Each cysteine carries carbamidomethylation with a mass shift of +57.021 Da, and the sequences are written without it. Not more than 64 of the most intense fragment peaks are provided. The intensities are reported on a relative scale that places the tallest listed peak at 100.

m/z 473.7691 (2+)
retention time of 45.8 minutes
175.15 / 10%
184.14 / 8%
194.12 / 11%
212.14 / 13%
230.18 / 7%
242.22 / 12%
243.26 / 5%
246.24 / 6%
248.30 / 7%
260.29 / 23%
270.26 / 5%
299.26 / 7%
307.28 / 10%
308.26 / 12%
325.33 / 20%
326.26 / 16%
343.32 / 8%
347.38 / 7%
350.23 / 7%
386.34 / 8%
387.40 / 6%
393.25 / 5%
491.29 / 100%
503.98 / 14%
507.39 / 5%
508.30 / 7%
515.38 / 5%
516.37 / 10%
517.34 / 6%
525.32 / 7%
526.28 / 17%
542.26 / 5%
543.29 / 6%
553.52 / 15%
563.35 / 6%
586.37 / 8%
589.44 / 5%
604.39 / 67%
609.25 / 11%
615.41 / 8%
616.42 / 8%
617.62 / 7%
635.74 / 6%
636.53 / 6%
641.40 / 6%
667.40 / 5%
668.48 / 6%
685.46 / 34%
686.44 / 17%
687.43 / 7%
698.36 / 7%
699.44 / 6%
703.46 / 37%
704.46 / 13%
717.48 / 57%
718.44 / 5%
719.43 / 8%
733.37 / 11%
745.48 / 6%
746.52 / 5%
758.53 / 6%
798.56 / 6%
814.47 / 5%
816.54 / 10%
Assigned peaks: 175.15 y1; 212.14 b2-H2O; 230.18 b2; 325.33 b3-H2O; 343.32 b3; 347.38 y3; 491.29 y5; 515.38 a5; 525.32 b5-H2O; 526.28 b5-NH3; 543.29 b5; 586.37 y6-H2O; 604.39 y6; 717.48 y7; 718.44 y7 isotope
Ranking:
  QTILSGTAR (confidence 99%)
Modifications: none; Elemental formula: C39H71N13O14; Bonds covered: 6 of 8; From protein: Penicillin-binding protein 1B (B9G79_02675, A0A1Z3N507); Location: 636-644; Precursor neutral mass: 945.524 Da; Order not shown by the fragments: Q1-T2, T7-A8

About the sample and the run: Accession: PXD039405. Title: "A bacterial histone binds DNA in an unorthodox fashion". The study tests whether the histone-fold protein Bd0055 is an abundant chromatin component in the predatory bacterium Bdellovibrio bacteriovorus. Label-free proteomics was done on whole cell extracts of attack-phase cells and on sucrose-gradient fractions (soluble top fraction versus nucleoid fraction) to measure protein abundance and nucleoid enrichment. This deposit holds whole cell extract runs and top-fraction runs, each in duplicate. Protease for the digest: trypsin. MS/MS fragmentation: CID. Fragment m/z values are accurate only to about 0.5.